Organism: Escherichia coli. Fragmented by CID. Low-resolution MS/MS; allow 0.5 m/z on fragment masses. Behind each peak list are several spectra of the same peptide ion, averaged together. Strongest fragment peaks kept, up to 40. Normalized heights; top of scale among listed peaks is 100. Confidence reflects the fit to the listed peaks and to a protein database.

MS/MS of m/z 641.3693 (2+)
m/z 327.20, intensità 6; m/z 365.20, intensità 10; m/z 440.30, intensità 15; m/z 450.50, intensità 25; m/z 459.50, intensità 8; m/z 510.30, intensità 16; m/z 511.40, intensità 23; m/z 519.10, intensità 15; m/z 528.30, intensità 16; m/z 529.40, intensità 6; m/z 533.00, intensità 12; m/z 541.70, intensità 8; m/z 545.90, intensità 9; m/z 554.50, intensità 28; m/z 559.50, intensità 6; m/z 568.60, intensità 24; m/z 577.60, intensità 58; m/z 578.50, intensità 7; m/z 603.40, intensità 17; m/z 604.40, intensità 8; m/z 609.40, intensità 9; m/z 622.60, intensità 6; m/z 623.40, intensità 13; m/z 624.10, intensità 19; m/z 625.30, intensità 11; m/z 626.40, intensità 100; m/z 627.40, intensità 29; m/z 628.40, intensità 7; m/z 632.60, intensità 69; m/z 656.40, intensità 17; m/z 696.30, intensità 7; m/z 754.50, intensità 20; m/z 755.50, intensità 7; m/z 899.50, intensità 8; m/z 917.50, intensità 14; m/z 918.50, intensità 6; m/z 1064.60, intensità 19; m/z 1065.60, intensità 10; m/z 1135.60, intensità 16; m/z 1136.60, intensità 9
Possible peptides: {"RVALADKYFAK": 0.99}
Calculated monoisotopic mass: 1280.7241 Da | Intensity explained: 66% | Species: Escherichia coli | Order not fixed by the main ion series: R1-A3
Assigned peaks: 327.20 -> b3; 365.20 -> y3; 440.30 -> b4; 459.50 -> b8 2+; 510.30 -> y4-H2O; 511.40 -> b5; 528.30 -> y4; 529.40 -> y4 isotope; 533.00 -> b9 2+; 554.50 -> y10-H2O 2+; 609.40 -> b6-NH3; 626.40 -> b6; 627.40 -> b6 isotope; 632.60 -> prec-H2O 2+; 656.40 -> y5; 754.50 -> b7; 755.50 -> b7 isotope; 899.50 -> b8-H2O; 917.50 -> b8; 918.50 -> b8 isotope; 1064.60 -> b9; 1065.60 -> b9 isotope; 1135.60 -> b10; 1136.60 -> b10 isotope